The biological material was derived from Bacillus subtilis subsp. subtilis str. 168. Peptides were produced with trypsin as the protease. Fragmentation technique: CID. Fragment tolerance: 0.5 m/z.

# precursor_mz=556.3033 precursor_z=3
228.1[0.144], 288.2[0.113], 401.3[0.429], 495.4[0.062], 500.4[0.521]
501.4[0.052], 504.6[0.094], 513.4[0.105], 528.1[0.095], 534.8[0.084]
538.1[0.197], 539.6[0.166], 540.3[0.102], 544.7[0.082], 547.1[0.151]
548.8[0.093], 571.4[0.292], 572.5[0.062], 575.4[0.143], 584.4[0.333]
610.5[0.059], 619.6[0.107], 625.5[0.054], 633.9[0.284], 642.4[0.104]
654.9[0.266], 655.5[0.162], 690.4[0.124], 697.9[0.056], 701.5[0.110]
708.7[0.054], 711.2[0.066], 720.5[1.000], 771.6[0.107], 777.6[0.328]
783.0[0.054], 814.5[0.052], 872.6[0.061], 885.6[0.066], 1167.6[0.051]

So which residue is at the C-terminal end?
Arginine [R].

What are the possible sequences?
{"LNMAEHVTEAAVIIR": "99%"}

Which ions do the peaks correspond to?
y2 +IR at 288.2; y3 +I at 401.3; y4 +V at 500.4; y5 +A at 571.4; y6 +A at 642.4; y7 +E at 771.6; y8 +T at 872.6; y11²⁺ +EHV at 619.6; y12²⁺ +A at 654.9; y13²⁺ +M at 720.5; y14²⁺ +N at 777.6; b2 +LN at 228.1; b9²⁺ at 513.4; b10²⁺ +A at 548.8; b11 +A at 1167.6; b11²⁺ at 584.4; b12²⁺ +V at 633.9; b13²⁺ +I at 690.4; y11-H2O²⁺ at 610.5; b9-H2O²⁺ at 504.6; b11-H2O²⁺ at 575.4; y4+i at 501.4; y5+i at 572.5

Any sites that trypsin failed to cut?
Zero missed sites.

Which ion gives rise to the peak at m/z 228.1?
m/z 228.1 corresponds to b2, i.e. the first 2 residues (LN), charge 1+.